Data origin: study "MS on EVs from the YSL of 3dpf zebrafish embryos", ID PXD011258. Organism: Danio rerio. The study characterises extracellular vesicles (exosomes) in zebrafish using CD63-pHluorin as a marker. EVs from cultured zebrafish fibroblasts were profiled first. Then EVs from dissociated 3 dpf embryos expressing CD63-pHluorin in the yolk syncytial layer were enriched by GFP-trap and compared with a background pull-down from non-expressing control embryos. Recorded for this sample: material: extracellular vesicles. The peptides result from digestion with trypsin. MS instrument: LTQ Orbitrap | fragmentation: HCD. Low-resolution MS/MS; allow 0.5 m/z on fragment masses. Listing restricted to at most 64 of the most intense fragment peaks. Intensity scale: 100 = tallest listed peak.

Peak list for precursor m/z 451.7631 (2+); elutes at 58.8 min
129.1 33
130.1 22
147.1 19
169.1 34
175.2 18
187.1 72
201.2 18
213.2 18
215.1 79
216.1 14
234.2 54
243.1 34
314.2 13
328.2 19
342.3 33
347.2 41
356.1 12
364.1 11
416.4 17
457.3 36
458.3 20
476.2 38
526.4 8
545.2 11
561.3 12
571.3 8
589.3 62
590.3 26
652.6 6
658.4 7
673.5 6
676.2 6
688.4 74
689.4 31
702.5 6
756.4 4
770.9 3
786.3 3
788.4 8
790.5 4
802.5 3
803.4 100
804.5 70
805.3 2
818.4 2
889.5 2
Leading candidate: VDVLEISK (very high)
Calculated monoisotopic mass: 901.5120 Da; Precursor error: -0.4 ppm; Matched intensity: 58%; From protein: Titin isoform X1 (ttn.1, A0AC58GHJ4); Position in protein: 13085-13092; Measured neutral mass: 901.512 Da
Ions assigned:
y1-H2O: 129.1
y1: 147.1
a2: 187.1
b2: 215.1
y2: 234.2
b3: 314.2
y3: 347.2
y4: 476.2
y5-H2O: 571.3
y5: 589.3
y5 isotope: 590.3
y6: 688.4
y6 isotope: 689.4
b7: 756.4
y7: 803.4